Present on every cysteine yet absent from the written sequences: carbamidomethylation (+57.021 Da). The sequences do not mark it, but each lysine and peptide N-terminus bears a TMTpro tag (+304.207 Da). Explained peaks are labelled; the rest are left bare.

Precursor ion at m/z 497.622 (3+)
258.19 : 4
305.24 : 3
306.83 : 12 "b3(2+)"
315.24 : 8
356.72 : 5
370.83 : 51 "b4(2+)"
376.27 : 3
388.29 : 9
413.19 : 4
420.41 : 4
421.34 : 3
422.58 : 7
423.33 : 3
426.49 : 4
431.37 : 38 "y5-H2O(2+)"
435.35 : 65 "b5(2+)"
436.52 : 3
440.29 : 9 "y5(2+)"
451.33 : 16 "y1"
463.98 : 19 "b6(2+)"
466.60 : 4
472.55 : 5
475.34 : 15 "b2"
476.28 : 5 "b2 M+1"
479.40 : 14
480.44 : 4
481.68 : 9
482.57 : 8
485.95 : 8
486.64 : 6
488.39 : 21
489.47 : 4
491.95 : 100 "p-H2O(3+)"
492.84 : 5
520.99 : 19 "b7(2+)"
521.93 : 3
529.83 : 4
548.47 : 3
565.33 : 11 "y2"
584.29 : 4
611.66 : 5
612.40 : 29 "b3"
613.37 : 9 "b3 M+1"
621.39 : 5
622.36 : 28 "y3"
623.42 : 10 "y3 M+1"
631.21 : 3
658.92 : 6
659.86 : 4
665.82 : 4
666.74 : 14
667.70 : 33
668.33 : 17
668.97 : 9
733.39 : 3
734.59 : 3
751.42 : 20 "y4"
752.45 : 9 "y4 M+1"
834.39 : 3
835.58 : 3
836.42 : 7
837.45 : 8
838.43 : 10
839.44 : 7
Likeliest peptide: AVHQEGNK
Confidence: firm
Alternative assignments: none found
Modified residues: only the fixed ones; Theoretical neutral mass: 1489.8498 Da; Matched intensity: 60%; Source protein: T-complex protein 1 subunit theta (CCT8, P50990); Position in protein: 469-476; Measured neutral mass: 1489.844 Da; Order not fixed by the main ion series: A1-V2

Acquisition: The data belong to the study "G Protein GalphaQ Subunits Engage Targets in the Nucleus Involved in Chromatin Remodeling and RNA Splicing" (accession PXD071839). Organism(s): Homo sapiens. Sample conditions: strain: HEK293A; material: cells; extract: streptavidin pulldown of biotinylated proteins; multiplexed conditions: Galphaq(Q209L)-TurboID, Galphaq(wild type)-TurboID, TurboID-CaaX control. Proteins were subjected to digestion with trypsin. Acquisition: CID on Orbitrap Fusion. The fragment scans are low resolution (about ±0.5 m/z).